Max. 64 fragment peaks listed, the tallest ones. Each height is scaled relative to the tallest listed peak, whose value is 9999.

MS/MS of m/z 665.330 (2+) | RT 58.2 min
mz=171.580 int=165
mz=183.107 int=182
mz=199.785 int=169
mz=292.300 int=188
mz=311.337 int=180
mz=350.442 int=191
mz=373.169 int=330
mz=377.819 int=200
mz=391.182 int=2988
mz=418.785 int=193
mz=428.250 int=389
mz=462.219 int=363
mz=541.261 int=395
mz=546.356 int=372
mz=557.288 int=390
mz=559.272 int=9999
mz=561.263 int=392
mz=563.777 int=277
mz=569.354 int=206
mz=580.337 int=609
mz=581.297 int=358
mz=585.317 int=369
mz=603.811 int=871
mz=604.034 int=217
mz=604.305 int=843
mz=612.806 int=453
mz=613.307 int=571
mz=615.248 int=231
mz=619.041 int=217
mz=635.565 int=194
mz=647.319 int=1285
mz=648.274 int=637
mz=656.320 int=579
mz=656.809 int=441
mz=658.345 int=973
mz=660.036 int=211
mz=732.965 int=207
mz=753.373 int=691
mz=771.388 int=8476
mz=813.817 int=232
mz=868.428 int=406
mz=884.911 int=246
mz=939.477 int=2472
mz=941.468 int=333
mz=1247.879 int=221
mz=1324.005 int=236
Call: ADKIEDVPAPSTS [high]
Modifications: none
Monoisotopic mass: 1328.6460 Da
Share of listed intensity explained: 72%
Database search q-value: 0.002
Protein: Nuclear autoantigenic sperm protein (NASP, P49321)
Residues: 18-30
Species: Homo sapiens
Residues the ladder does not order: A1-I4, P10-T12
Matched peaks: 373.169 y4-H2O; 391.182 y4; 428.250 b4; 462.219 y5; 541.261 y6-H2O; 557.288 b5; 559.272 y6; 612.806 b12++; 613.307 b12++ M+1; 656.320 precursor-H2O++; 658.345 y7; 753.373 b7-H2O; 771.388 b7; 939.477 b9

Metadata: Sample from Homo sapiens. The sample: material: peripheral blood mononuclear cells; clinical group: acute myeloid leukemia; extract: HLA-bound peptides (immunoprecipitation). Was there a digestion step? No, the peptides were measured without protease treatment. Spectra were acquired by CID fragmentation.